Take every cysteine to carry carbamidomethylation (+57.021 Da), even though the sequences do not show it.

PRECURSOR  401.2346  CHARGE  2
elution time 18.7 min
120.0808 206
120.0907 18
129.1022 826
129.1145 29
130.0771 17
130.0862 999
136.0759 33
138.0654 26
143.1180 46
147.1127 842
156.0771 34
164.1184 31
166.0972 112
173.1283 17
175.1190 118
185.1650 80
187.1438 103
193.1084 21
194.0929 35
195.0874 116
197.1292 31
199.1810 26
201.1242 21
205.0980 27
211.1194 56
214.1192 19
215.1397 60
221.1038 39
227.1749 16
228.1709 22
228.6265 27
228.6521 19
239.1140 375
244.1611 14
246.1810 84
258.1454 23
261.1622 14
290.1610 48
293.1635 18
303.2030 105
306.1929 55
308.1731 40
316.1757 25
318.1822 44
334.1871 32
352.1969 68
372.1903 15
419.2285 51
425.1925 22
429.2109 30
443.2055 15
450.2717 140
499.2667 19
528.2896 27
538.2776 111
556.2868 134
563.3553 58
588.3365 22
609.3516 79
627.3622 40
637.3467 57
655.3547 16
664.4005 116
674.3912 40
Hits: {"HTIFGVK": 0.99}
Precursor error: +0.2 ppm | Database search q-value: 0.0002 | Protein match: Polymeric immunoglobulin receptor (PIGR, A0A8V1ACV0) | Residues: 269-275 | Measured neutral mass: 800.455 Da | Stretches of unproven order: none
Ion assignments: 120.0808 [imm F]; 129.1022 [y1-H2O]; 130.0862 [y1-NH3]; 147.1127 [y1]; 187.1438 [int. TI-CO]; 197.1292 [int. TI-H2O]; 205.0980 [int. FG]; 211.1194 [a2]; 215.1397 [int. TI]; 221.1038 [b2-H2O]; 228.1709 [y2-H2O]; 239.1140 [b2]; 246.1810 [y2]; 303.2030 [y3]; 318.1822 [int. IFG]; 334.1871 [b3-H2O]; 352.1969 [b3]; 419.2285 [int. TIFG]; 450.2717 [y4]; 499.2667 [b4]; 528.2896 [a5]; 538.2776 [b5-H2O]; 556.2868 [b5]; 563.3553 [y5]; 627.3622 [a6]; 637.3467 [b6-H2O]; 655.3547 [b6]; 664.4005 [y6]

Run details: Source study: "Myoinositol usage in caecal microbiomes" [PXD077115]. Sample from Gallus gallus. Sample details: material: enrichment culture cell pellet from caecal digesta; treatment: 13C-labelled myo-inositol, 1 mM; dose: 1 mM; time: 8 hour incubation; medium: anaerobic minimal medium, 39 °C. Protein digestion was performed with trypsin. Fragmentation by HCD; spectra measured on Q Exactive HF.